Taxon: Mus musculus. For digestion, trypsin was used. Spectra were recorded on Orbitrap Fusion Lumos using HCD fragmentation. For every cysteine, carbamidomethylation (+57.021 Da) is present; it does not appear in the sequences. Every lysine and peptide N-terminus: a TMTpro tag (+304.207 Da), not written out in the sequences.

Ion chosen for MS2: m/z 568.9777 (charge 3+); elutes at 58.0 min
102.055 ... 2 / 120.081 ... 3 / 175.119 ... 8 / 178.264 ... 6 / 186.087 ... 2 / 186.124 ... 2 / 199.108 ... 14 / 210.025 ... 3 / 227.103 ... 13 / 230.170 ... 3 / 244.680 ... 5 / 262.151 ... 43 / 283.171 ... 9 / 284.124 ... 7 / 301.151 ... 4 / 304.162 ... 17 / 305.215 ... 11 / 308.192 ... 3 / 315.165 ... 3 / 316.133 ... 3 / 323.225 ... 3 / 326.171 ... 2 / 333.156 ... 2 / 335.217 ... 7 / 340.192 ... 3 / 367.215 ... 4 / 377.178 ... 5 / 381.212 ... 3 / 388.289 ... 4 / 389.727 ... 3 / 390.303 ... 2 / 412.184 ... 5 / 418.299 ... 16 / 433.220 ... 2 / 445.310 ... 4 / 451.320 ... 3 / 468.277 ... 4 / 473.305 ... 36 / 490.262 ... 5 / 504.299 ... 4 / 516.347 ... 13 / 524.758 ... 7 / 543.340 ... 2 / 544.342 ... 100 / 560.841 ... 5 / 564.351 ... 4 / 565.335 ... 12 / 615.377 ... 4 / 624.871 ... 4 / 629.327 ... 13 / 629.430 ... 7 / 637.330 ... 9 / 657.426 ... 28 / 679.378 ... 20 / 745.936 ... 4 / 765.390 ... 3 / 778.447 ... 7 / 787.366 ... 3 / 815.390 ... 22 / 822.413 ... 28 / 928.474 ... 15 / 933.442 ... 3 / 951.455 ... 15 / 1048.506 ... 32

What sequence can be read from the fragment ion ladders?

The precursor sits at m/z 568.9777 with charge 3+, so the neutral mass is 1703.911 Da.

y ladder from the C-terminus, baseline water + proton = 19.018:
y1 175.119: +156.101 = R
y2 262.151: +87.032 = S
y3 377.178: +115.027 = D
y4 490.262: +113.084 = L/I
y5 637.330: +147.068 = F
y6 765.390: +128.060 = Q
y7 822.413: +57.023 = G
y8 951.455: +129.042 = E
y9 1048.506: +97.051 = P
From: last y ion; to: whole peptide (MH+); difference: 656.41 = residues left unassigned

b-ion series, N-terminus onward, starting at 1.007 (a proton):
b2 473.305: +472.298 = a mass that would fit A + P, after taking off the terminal +304.21
b3 544.342: +71.037 = A
b4 657.426: +113.084 = L/I

Partial sequence: <gap 472.298>ALPEGQFLDSR. L = Leu or Ile.

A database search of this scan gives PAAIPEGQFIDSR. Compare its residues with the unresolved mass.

472.298: [+304.2071]-PA, 472.297 by calculation
The whole peptide comes to 1703.917 Da, against 1703.911 measured.

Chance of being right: 0.99
Fragment assignments:
mz,ion
544.34,b3
262.15,y2
473.31,b2
1048.51,y9
657.43,b4
822.41,y7
951.46,y8
199.11,PE-28 internal
516.35,a3
227.10,PE internal
305.22,intact tag
637.33,y5
175.12,y1
524.76,y9^2+
629.43,a4
284.12,PEG internal
490.26,y4
412.18,PEGQ internal
377.18,y3
445.31,a2
120.08,Imm-F
933.44,y8-18
765.39,y6
102.06,Imm-E
186.09,GQ internal
333.16,GQF internal